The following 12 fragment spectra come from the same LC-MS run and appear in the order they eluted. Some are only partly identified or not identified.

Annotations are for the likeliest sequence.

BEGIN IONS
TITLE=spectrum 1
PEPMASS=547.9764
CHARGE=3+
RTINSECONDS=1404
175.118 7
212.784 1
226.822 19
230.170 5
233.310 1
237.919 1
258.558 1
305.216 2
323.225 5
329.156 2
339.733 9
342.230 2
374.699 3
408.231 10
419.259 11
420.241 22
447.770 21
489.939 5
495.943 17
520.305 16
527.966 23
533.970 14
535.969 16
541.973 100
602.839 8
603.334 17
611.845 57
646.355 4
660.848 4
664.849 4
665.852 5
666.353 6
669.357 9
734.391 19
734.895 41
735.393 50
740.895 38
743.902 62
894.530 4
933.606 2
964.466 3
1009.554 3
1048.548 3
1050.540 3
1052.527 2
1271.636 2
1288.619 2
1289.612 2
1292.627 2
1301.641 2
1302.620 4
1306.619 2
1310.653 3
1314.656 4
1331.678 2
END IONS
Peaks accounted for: 175.12: y1 +R, 339.73: y3++ +AK(+304.21), 894.53: y5 +SE, 447.77: y5++, 1009.55: y6 +D, 611.85: y8++ +GR, 408.23: y8+++, 420.24: b1 +(+304.21)-N(+0.98), 374.70: b4++ +GRD, 964.47: b6 +SE, 602.84: y8-H2O++, 603.33: y8-NH3++, 541.97: p-H2O+++, 329.16: GRD internal, 305.22: cleaved tag
Ranked matches:
1) (+304.21)-N(+0.98)GRDSEAK(+304.21)R (95%)
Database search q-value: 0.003

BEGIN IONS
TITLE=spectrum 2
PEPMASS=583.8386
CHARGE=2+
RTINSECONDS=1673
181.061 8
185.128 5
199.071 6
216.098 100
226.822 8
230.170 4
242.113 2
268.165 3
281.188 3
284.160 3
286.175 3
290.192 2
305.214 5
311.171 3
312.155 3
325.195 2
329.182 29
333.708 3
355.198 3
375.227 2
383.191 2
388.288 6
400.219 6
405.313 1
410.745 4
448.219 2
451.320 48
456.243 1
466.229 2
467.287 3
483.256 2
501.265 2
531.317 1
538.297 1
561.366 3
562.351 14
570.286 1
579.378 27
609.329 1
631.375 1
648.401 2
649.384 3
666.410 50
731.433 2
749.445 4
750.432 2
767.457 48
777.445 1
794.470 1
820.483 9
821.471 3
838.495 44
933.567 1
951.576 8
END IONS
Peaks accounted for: 451.32: y1 +K(+304.21), 579.38: y2 +Q, 666.41: y3 +S, 767.46: y4 +T, 838.50: y5 +A, 951.58: y6 +I, 216.10: b2 +SQ, 329.18: b3 +I, 400.22: b4 +A, 501.27: b5 +T, 561.37: y2-H2O, 562.35: y2-NH3, 648.40: y3-H2O, 649.38: y3-NH3, 749.45: y4-H2O, 750.43: y4-NH3, 375.23: y4-H2O++, 820.48: y5-H2O, 821.47: y5-NH3, 410.75: y5-H2O++, 933.57: y6-H2O, 467.29: y6-H2O++, 531.32: y7-H2O++, 199.07: b2-NH3, 311.17: b3-H2O, 312.16: b3-NH3, 383.19: b4-NH3, 483.26: b5-H2O, 570.29: b6-H2O, 185.13: IA internal, 268.17: IAT-H2O internal, 286.18: IAT internal, 305.21: cleaved tag
Ranked matches:
1) SQIATSQK(+304.21) (99%)
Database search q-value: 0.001; Taxon: Bdellovibrio bacteriovorus

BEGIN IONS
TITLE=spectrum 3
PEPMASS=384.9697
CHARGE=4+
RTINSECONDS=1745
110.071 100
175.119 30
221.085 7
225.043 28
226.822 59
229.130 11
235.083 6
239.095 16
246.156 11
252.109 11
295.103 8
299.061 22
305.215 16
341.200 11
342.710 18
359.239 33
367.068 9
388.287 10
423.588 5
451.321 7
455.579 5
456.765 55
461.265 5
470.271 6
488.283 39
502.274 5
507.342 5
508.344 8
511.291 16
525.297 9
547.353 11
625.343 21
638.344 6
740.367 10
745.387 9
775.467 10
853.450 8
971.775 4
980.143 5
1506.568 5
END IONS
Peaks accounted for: 175.12: y1 +R, 246.16: y2 +A, 359.24: y3 +I, 488.28: y4 +E, 625.34: y5 +H, 740.37: y6 +D, 853.45: y7 +L, 252.11: b2 +HN, 342.71: b3++ +K(+304.21), 456.77: b5++ +LD, 525.30: b6++ +H, 229.13: y2-NH3, 470.27: y4-H2O, 235.08: b2-NH3, 547.35: NK(+304.21) internal, 775.47: NK(+304.21)LD internal, 110.07: imm. H, 305.22: cleaved tag
Ranked matches:
1) HNK(+304.21)LDHEIAR (99%)
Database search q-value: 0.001

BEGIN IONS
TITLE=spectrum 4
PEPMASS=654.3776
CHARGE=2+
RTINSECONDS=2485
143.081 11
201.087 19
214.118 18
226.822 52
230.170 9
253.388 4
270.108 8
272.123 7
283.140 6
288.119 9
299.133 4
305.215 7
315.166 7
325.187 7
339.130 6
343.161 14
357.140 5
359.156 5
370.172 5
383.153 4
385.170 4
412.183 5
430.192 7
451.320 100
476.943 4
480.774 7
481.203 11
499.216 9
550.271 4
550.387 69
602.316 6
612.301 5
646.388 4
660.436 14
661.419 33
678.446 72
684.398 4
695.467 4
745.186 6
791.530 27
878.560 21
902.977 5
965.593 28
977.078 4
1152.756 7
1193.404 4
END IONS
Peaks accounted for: 451.32: y1 +K(+304.21), 550.39: y2 +V, 678.45: y3 +Q, 791.53: y4 +I, 878.56: y5 +S, 965.59: y6 +S, 143.08: b2 +AA, 214.12: b3 +A, 343.16: b4 +E, 430.19: b5 +S, 660.44: y3-H2O, 661.42: y3-NH3, 412.18: b5-H2O, 499.22: b6-H2O, 612.30: b7-H2O, 315.17: a4, 201.09: AE internal, 270.11: AES-H2O internal, 272.12: AAE internal, 288.12: AES internal, 359.16: AAES internal, 305.22: cleaved tag
Ranked matches:
1) AAAESSIQVK(+304.21) (99%)
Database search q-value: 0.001

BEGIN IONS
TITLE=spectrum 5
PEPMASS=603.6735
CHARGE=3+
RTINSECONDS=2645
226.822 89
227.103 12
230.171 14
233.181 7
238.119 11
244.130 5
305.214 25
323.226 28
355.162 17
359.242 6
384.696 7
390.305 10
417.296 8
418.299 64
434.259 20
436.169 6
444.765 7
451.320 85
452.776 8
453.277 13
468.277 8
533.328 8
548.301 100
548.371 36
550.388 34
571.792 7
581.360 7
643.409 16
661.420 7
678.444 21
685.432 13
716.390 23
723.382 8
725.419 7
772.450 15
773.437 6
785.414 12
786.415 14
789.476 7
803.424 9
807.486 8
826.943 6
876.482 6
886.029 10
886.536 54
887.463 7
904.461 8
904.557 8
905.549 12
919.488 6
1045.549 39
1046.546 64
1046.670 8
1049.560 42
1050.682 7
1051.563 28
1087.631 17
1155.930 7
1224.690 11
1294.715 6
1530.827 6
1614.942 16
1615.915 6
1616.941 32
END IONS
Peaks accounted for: 451.32: y1 +K(+304.21), 550.39: y2 +V, 678.44: y3 +Q, 807.49: y4 +E, 904.56: y5 +P, 452.78: y5++, 434.26: b1 +(+304.21)-E, 548.30: b2 +N, 716.39: b4 +PA, 803.42: b5 +S, 904.46: b6 +T, 661.42: y3-NH3, 789.48: y4-H2O, 886.54: y5-H2O, 785.41: b5-H2O, 355.16: PEQ internal, 305.21: cleaved tag, 453.28: y5++ M+1, 786.42: b5-H2O M+1
Ranked matches:
1) (+304.21)-ENPASTPEQVK(+304.21) with an M+1 precursor (99%)
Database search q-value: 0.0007; Taxon: Bdellovibrio bacteriovorus

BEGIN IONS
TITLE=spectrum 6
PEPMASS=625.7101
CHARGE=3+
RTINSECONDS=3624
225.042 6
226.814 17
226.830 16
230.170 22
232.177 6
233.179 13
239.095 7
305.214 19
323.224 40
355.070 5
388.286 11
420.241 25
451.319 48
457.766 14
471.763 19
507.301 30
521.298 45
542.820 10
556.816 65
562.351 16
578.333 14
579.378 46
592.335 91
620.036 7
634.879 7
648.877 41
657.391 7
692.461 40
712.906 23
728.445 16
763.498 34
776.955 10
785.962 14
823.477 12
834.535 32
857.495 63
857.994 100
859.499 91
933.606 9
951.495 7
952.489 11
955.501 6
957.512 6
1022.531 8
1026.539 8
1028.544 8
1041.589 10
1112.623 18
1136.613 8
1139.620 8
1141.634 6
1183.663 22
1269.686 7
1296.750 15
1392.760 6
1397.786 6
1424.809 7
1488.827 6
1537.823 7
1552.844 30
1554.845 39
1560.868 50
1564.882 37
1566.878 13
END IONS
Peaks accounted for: 451.32: y1 +K(+304.21), 692.46: y4 +AGL, 763.50: y5 +A, 834.54: y6 +A, 933.61: y7 +V, 1041.59: b7, 1112.62: b8 +A, 1183.66: b9 +A, 1424.81: b12 +AGL, 620.04: p-NH3+++, 305.21: cleaved tag
Ranked matches:
1) (+304.21)-LNE(-18.01)GLEVAAAGLK(+304.21) (20%)
2) (+304.21)-LNEGLE(-18.01)VAAAGLK(+304.21) (20%)
The fragments leave the site open.

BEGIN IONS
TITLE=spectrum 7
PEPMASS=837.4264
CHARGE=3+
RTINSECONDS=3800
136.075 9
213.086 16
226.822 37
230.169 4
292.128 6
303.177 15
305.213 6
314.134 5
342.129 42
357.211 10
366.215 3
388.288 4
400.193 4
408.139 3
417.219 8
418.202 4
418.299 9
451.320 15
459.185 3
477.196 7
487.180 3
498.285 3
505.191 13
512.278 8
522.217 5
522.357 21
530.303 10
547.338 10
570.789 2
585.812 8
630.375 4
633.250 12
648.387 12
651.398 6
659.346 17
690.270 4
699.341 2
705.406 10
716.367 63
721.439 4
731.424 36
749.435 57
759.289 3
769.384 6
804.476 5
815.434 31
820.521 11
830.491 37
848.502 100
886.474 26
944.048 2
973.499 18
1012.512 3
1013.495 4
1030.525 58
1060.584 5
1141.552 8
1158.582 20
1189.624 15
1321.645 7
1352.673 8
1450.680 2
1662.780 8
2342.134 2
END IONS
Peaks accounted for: 303.18: y2 +QR, 417.22: y3 +N, 530.30: y4 +I, 659.35: y5 +Q(+0.98), 716.37: y6 +G, 815.43: y7 +V, 886.47: y8 +A, 973.50: y9 +S, 1030.53: y10 +G, 1158.58: y11 +Q, 1321.65: y12 +Y, 1450.68: y13 +E, 1662.78: y15 +PD, 418.30: b1 +(+304.21)-L, 547.34: b2 +E, 648.39: b3 +T, 749.44: b4 +T, 848.50: b5 +V, 1060.58: b7 +PD, 1189.62: b8 +E, 400.19: y3-NH3, 699.34: y6-NH3, 1012.51: y10-H2O, 1013.50: y10-NH3, 1141.55: y11-NH3, 570.79: y11-H2O++, 630.38: b3-H2O, 731.42: b4-H2O, 830.49: b5-H2O, 721.44: a4, 213.09: PD internal, 292.13: YQ internal, 342.13: PDE internal, 408.14: DEY internal, 505.19: PDEY internal, 633.25: PDEYQ internal, 690.27: PDEYQG internal, 136.08: imm. Y, 305.21: cleaved tag
Ranked matches:
1) (+304.21)-LETTVPDEYQGSAVGQ(+0.98)INQR (99%)
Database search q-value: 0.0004; Taxon: Bdellovibrio bacteriovorus

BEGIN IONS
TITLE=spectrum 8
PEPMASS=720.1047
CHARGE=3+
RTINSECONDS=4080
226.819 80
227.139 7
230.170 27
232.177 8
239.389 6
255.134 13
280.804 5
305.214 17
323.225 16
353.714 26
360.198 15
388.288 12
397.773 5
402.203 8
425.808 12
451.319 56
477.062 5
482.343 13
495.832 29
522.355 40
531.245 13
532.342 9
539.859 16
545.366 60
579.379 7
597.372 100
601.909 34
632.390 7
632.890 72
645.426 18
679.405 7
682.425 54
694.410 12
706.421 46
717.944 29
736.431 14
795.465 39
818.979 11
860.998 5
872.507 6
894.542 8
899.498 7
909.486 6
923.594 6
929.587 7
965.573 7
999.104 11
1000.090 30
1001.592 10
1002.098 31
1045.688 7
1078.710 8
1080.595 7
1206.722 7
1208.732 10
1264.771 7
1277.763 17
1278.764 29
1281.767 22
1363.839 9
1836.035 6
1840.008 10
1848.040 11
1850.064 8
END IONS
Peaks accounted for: 451.32: y1 +K(+304.21), 522.36: y2 +A, 795.47: y4 +AW(+15.99), 894.54: y5 +V, 965.57: y6 +A, 1080.60: y7 +D, 425.81: b2++ +(+304.21)-K(+304.21)L, 482.34: b3++ +I, 1078.71: b4 +D, 539.86: b4++, 597.37: b5++ +D, 1264.77: b6 +A, 632.89: b6++, 1363.84: b7 +V, 682.43: b7++, 717.94: b8++ +A, 818.98: b9++ +W(+15.99), 706.42: y3-H2O, 305.21: cleaved tag
Ranked matches:
1) (+304.21)-K(+304.21)LIDDAVAW(+15.99)AK(+304.21) (90%)
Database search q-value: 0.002

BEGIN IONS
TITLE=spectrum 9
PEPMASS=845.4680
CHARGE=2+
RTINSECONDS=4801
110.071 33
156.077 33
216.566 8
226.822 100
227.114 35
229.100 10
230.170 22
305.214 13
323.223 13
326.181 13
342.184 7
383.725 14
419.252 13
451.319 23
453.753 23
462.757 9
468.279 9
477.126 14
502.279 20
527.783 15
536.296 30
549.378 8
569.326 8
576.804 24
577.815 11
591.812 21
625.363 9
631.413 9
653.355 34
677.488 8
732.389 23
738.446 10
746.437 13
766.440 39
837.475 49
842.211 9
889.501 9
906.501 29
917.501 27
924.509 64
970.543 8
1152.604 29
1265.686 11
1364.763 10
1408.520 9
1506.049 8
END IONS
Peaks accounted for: 156.08: y1 +H, 227.11: y2 +A, 326.18: y3 +V, 462.76: y9++, 653.36: b3 +(+304.21)-ANY, 766.44: b4 +L, 837.48: b5 +A, 924.51: b6 +S, 1152.60: b8 +PM, 1265.69: b9 +L, 1364.76: b10 +V, 453.75: y9-H2O++, 591.81: y11-H2O++, 906.50: b6-H2O, 625.36: a3, 738.45: a4, 229.10: PM internal, 342.18: PML internal, 110.07: imm. H, 305.21: cleaved tag
Ranked matches:
1) (+304.21)-ANYLASPMLVVAH (98%)
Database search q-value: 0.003; Taxon: Bdellovibrio bacteriovorus; Termini: one end was not made by the enzyme

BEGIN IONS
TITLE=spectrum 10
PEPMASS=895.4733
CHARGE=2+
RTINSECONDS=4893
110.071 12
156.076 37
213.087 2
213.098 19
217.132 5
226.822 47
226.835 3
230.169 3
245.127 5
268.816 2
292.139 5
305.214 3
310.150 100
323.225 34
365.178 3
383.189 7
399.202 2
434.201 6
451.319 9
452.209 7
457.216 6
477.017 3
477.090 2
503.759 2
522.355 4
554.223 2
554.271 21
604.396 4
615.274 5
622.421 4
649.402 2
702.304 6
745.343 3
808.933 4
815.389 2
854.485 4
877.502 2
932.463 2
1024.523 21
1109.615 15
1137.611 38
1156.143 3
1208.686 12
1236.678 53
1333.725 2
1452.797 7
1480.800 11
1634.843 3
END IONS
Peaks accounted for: 156.08: y1 +H, 213.10: y2 +G, 310.15: y3 +P, 457.22: y4 +F, 554.27: y5 +P, 1024.52: b7, 1137.61: b8 +L, 1236.68: b9 +V, 1333.73: b10 +P, 1480.80: b11 +F, 292.14: y3-H2O, 1109.62: a8, 1208.69: a9, 1452.80: a11, 217.13: PF-CO internal, 245.13: PF internal, 399.20: PFPG internal, 110.07: imm. H, 305.21: cleaved tag
Ranked matches:
1) (+304.21)-Q(-17.03)GITSYSLVPFPGH (70%)

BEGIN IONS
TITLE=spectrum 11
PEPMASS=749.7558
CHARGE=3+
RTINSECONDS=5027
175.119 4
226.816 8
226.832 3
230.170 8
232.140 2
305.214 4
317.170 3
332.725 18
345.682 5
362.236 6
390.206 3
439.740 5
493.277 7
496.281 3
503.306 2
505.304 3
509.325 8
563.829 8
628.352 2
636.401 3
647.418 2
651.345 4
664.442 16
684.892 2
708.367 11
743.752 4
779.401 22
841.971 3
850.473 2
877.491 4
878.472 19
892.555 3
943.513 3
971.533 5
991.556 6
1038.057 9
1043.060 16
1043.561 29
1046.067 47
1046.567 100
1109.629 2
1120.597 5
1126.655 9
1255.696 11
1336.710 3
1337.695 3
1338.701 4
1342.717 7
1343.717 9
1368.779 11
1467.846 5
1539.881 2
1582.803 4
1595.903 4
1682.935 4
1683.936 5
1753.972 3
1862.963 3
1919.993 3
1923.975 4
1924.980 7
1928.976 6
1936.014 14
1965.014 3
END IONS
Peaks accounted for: 175.12: y1 +R, 232.14: y2 +G, 664.44: y3 +K(+304.21), 332.73: y3++, 892.56: y5 +LD, 1126.66: y7 +SF, 563.83: y7++, 1255.70: y8 +E, 628.35: y8++, 1368.78: y9 +I, 684.89: y9++, 1467.85: y10 +V, 1595.90: y12 +GA, 1682.94: y13 +S, 841.97: y13++, 1753.97: y14 +A, 877.49: y14++, 362.24: b1 +(+304.21)-G, 493.28: b2 +M, 651.35: b4 +AS, 708.37: b5 +G, 779.40: b6 +A, 878.47: b7 +V, 991.56: b8 +I, 1120.60: b9 +E, 1582.80: b13, 647.42: y3-NH3, 1109.63: y7-NH3, 850.47: a7, 305.21: cleaved tag, 1683.94: y13 M+1
Ranked matches:
1) (+304.21)-GMASGAVIESFLDK(+304.21)GR with an M+1 precursor (99%)
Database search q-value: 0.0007

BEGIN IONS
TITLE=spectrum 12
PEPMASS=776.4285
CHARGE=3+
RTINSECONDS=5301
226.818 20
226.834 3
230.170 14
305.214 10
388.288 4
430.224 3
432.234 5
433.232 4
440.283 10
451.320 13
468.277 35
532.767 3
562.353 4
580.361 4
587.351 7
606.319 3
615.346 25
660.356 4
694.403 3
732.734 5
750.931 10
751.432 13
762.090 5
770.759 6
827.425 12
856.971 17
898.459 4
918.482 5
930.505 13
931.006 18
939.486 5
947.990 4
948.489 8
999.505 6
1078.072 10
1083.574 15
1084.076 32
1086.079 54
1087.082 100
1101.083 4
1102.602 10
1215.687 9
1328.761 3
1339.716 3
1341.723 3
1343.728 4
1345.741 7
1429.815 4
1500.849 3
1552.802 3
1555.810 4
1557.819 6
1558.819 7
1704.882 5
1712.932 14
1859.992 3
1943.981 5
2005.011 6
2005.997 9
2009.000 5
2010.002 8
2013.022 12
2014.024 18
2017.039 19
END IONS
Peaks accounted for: none made
Ranked matches: unknown

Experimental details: The protease here was trypsin. Tandem mass spectra were obtained on Orbitrap Fusion Lumos.